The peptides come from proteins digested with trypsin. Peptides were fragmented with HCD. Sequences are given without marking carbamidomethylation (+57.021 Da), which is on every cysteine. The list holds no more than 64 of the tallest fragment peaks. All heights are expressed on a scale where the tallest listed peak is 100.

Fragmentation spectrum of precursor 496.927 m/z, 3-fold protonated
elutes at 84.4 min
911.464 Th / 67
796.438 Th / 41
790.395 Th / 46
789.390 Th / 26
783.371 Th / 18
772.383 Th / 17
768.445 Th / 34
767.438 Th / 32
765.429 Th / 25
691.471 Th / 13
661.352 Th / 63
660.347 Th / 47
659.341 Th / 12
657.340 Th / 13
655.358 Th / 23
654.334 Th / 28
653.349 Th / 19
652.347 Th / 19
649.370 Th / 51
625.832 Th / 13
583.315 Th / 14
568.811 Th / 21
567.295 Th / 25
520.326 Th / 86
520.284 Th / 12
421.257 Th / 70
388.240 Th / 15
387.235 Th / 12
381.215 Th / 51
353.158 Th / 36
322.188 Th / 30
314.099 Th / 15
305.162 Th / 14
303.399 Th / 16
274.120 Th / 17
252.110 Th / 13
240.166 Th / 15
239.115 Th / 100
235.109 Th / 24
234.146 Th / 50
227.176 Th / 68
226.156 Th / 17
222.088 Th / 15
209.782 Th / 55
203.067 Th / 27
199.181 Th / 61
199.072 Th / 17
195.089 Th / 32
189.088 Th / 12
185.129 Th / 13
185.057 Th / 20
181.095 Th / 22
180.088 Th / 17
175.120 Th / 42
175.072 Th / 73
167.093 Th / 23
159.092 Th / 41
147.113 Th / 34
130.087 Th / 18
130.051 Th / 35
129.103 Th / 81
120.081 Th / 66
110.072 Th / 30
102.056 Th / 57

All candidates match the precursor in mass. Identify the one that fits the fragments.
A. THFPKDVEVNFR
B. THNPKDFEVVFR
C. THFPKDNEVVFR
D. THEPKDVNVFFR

It is B, THNPKDFEVVFR.

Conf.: near certain
Fragment matches: 102.06 [immonium E], 110.07 [immonium H], 120.08 [immonium F], 175.12 [y1+], 239.12 [b2+], 305.16 [y2-NH3+], 322.19 [y2+], 353.16 [b3+], 421.26 [y3+], 520.28 [y8++], 520.33 [y4+], 568.81 [y9++], 625.83 [y10++], 649.37 [y5+], 796.44 [y6+], 911.46 [y7+]